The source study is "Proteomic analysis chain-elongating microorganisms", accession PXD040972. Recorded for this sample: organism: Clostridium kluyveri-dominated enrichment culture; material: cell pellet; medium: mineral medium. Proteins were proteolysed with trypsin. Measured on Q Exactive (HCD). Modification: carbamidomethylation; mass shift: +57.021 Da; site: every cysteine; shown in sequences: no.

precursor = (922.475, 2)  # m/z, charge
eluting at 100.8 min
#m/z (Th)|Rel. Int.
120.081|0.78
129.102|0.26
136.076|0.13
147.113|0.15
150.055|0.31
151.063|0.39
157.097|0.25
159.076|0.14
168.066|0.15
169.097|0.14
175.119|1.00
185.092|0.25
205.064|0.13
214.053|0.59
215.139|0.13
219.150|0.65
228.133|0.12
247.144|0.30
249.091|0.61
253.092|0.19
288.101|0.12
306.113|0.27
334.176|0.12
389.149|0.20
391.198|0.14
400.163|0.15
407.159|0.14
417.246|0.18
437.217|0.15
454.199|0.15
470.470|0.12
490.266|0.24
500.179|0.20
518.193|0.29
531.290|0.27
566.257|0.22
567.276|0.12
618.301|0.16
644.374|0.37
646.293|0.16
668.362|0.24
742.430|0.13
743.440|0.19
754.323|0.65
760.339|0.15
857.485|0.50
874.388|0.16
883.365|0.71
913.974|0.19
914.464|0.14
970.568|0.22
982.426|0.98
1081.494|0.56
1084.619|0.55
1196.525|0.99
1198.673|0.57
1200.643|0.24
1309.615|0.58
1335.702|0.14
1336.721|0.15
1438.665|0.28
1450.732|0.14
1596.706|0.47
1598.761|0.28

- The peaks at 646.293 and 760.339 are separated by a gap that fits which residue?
  A difference of 114.046 is observed; it matches asparagine (N), residue mass 114.043.

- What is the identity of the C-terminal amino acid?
  The residue is arginine (R).

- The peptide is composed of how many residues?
  15 residues.

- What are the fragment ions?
  175.12,y1 +R
417.25,y3 +LE
531.29,y4 +N
644.37,y5 +L
743.44,y6 +V
857.49,y7 +N
970.57,y8 +I
1084.62,y9 +N
1335.70,y11 +HN
668.36,y11(2+)
1450.73,y12 +D
247.14,b2 +FV
646.29,b5 +FDH
760.34,b6 +N
874.39,b7 +N
219.15,a2
618.30,a5
913.97,precursor-17(2+)
400.16,int. FDH
120.08,immonium F

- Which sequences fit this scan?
  FVFDHNNINVLNLER [near certain, 99%]
Another precursor seems to contribute: TM[Oxidation]GTELDVVEGMEFDR, charge 2, m/z 922.91; its peaks: b2 249.09, b3 306.11, b4 407.16, y3 437.22, y4 566.26, y6 754.32, y7 883.37, y8 982.43, y9 1081.49, y10 1196.53, y11 1309.62